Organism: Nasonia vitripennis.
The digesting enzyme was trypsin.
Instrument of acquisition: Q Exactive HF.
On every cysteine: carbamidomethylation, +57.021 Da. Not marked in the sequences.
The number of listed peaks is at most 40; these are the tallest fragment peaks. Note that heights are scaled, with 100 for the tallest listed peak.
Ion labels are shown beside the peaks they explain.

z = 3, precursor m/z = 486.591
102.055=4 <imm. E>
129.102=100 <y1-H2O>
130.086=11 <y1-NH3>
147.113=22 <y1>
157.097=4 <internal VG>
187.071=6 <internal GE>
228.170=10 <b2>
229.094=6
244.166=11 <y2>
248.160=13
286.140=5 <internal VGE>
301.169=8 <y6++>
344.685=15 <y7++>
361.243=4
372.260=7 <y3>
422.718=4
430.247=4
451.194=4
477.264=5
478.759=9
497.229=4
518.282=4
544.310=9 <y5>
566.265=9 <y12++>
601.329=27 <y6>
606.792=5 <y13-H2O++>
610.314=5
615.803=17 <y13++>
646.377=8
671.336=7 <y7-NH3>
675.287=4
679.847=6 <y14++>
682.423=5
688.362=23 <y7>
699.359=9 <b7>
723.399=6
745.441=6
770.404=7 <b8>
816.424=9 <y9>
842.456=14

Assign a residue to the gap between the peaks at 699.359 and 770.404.
Observed difference: 71.045. Matching residue: alanine (A). Residue mass: 71.037.

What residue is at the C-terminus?
It is lysine (K).

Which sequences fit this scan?
VKVGEEGASGGDKPK
ID confidence: 99%

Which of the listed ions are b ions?
b2, b7 and b8.